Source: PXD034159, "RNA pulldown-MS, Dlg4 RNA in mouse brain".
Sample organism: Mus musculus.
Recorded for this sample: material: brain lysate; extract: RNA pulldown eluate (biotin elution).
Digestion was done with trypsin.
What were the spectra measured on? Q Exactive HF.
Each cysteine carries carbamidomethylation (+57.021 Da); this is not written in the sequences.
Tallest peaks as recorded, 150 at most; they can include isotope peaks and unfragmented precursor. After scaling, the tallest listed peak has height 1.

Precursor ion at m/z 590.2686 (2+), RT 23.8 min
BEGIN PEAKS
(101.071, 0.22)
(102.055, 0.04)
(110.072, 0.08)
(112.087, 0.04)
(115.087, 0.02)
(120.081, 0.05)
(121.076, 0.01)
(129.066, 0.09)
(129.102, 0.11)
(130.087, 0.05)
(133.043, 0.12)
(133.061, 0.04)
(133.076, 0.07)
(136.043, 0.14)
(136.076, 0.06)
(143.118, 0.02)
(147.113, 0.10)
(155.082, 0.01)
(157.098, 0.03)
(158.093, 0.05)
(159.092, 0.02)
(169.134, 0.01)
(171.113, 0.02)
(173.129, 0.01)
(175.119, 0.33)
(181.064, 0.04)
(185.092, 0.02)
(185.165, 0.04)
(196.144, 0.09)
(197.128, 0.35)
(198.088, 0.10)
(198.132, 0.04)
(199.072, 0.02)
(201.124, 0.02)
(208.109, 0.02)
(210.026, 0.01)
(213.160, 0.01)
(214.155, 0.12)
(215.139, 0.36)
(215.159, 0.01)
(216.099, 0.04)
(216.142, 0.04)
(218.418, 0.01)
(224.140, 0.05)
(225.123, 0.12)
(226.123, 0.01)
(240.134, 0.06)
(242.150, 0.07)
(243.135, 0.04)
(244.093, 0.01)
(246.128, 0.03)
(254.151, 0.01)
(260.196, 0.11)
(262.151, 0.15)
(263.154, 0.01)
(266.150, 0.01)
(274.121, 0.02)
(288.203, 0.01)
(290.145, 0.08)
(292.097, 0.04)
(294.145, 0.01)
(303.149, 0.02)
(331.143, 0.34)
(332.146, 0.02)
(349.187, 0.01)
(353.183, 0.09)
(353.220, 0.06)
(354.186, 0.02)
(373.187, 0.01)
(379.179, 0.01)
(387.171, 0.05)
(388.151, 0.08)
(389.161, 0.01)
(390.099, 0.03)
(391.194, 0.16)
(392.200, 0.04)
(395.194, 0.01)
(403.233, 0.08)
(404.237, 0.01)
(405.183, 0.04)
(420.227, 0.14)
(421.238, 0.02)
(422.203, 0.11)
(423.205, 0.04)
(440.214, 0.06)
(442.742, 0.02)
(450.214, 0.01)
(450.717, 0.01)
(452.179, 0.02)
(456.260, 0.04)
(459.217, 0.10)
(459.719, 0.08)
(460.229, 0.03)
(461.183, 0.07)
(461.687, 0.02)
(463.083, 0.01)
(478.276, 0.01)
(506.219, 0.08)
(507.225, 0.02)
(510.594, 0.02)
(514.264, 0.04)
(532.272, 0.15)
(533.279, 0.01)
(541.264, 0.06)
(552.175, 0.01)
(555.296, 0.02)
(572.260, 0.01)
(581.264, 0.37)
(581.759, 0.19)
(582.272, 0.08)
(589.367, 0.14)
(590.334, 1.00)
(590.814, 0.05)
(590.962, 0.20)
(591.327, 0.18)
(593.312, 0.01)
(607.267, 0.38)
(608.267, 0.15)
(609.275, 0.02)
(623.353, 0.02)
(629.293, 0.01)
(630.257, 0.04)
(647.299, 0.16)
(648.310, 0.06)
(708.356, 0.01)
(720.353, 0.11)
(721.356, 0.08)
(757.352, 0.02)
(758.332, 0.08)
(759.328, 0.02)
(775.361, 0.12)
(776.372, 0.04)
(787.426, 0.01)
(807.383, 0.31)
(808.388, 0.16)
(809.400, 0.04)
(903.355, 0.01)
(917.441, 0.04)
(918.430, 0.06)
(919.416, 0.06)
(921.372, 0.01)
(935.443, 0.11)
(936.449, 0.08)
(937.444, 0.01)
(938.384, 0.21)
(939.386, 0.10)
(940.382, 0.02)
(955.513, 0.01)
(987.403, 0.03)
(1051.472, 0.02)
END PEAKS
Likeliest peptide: QLM(diox)QDELDR
P(correct): 90%
Calculated mass: 1178.5238 Da
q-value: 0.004
Neutral mass: 1178.523 Da
Residues whose order the peaks leave open: none
Peak annotations: 101.071 is a1; 102.055 is imm. E; 112.087 is imm. R-NH3; 158.093 is y1-NH3; 175.119 is y1; 214.155 is a2; 215.159 is a2 isotope; 224.140 is b2-H2O; 225.123 is b2-NH3; 242.150 is b2; 290.145 is y2; 379.179 is y6-H2O++; 387.171 is b3-H2O; 388.151 is b3-NH3; 403.233 is y3; 404.237 is y3 isotope; 405.183 is b3; 461.183 is y7-NH3++; 461.687 is y7-NH3++ isotope; 514.264 is y4-H2O; 532.272 is y4; 533.279 is y4 isotope; 581.264 is precursor-H2O++; 629.293 is y5-H2O; 630.257 is b5-H2O; 647.299 is y5; 757.352 is y6-H2O; 758.332 is y6-NH3; 775.361 is y6; 938.384 is y7; 939.386 is y7 isotope; 940.382 is y7 2nd isotope; 987.403 is b8-H2O; 1051.472 is y8